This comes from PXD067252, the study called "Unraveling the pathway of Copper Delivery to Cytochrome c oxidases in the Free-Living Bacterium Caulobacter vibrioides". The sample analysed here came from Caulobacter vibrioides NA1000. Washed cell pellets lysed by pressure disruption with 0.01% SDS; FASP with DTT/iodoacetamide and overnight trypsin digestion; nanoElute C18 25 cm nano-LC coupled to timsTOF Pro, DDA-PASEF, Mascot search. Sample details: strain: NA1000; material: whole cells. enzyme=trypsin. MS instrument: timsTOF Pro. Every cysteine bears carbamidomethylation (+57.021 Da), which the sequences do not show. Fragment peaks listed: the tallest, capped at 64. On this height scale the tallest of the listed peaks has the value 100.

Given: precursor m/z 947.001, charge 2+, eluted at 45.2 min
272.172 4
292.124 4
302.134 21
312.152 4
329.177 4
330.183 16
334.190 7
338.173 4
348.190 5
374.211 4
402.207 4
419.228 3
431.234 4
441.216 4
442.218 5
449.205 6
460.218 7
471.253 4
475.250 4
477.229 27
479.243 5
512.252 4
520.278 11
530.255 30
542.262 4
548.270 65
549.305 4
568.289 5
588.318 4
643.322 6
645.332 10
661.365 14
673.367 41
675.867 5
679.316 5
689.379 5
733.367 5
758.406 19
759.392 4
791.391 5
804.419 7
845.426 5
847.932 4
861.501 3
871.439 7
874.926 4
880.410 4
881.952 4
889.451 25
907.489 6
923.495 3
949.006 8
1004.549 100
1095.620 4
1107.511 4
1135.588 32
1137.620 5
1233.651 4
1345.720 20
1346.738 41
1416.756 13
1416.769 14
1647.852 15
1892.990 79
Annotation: 661.365 y6, 907.489 y8, 1004.549 y9, 1135.588 y10, 568.289 y10 2+, 1345.720 y12, 673.367 y12 2+, 1416.769 y13, 348.190 b3, 477.229 b4, 548.270 b5, 645.332 b6, 758.406 b7, 889.451 b8, 1647.852 b15, 330.183 b3-H2O, 530.255 b5-H2O, 871.439 b8-H2O, 520.278 a5, 1892.990 precursor, 302.134 internal TEA
Plausible peptides:
  FVTEAPIMPFVSIQSAR [0.99]
Modifications: none; Elemental formula: C87H137N21O24S; Cleavages seen: 9 of 16; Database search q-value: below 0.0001; Protein: Aminopeptidase N (CCNA_03680, A0A0H3CCT8); Organism: Caulobacter vibrioides; Neutral mass: 1891.987 Da; Order taken from the database: F1-T3, F10-V11, S12-S15, A16-R17